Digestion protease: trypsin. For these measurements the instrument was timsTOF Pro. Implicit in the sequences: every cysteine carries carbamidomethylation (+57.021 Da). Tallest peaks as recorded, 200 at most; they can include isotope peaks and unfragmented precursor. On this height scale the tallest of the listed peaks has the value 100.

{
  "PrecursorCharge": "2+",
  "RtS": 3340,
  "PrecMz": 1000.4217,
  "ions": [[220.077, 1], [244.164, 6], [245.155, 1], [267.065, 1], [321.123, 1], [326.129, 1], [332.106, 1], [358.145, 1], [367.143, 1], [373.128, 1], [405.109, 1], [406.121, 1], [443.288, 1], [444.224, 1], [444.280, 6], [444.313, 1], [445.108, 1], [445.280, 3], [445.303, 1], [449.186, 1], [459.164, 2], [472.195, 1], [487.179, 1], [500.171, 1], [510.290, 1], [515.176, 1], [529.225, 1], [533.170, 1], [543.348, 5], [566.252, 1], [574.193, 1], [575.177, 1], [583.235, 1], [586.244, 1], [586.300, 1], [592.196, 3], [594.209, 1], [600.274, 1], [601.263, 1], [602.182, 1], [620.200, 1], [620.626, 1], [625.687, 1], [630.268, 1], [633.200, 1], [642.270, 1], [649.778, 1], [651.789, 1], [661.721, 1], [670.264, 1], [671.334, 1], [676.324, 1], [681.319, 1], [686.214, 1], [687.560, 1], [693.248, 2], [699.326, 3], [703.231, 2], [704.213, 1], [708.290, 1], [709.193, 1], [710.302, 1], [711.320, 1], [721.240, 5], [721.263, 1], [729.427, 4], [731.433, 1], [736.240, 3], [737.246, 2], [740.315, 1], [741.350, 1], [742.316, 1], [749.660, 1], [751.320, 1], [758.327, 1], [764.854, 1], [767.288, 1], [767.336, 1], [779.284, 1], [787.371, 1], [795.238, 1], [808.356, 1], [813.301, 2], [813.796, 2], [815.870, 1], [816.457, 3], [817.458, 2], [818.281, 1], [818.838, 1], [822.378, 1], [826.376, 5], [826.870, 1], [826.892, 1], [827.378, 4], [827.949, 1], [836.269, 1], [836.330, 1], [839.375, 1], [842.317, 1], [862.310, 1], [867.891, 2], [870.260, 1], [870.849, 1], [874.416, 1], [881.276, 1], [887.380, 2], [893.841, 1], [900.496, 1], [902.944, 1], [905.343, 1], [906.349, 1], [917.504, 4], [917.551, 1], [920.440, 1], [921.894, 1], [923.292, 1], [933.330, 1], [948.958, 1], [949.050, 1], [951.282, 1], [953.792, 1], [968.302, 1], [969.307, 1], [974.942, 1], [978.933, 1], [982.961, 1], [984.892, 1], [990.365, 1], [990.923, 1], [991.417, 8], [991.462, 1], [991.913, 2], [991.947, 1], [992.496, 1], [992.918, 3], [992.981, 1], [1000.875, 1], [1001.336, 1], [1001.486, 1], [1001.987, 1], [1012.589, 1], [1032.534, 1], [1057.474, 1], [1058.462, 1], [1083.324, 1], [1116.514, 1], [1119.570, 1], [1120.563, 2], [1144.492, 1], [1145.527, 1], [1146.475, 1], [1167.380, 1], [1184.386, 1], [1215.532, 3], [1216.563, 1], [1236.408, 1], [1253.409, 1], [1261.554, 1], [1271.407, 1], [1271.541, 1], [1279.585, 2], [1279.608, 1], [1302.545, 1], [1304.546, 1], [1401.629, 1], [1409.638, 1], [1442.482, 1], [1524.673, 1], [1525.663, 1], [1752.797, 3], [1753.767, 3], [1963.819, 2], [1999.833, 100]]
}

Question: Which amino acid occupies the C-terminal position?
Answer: Lysine [K].

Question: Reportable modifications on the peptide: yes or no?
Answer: No, nothing to report.

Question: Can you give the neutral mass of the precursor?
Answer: A neutral mass of 1998.829 Da follows from (m/z − 1.00728) × 2.

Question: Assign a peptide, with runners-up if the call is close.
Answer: CSTQDECSDTSWVSIPK [secure, 99%]

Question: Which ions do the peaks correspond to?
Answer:
mz,ion
244.164,y2
444.280,y4
543.348,y5
729.427,y6
816.457,y7
917.504,y8
1032.534,y9
1119.570,y10
1279.608,y11
826.376,y14++
1752.797,y15
592.196,b5
721.240,b6
881.276,b7
968.302,b8
1083.324,b9
1184.386,b10
1271.407,b11
900.496,y8-NH3
867.891,y15-H2O++
459.164,b4-H2O
574.193,b5-H2O
575.177,b5-NH3
703.231,b6-H2O
704.213,b6-NH3
951.282,b8-NH3
1253.409,b11-H2O
220.077,a2
321.123,a3
693.248,a6
991.417,precursor-H2O++
1999.833,precursor
405.109,int(DEC)
445.280,y4 M+1
817.458,y7 M+1
969.307,b8 M+1
991.913,precursor-H2O++ M+1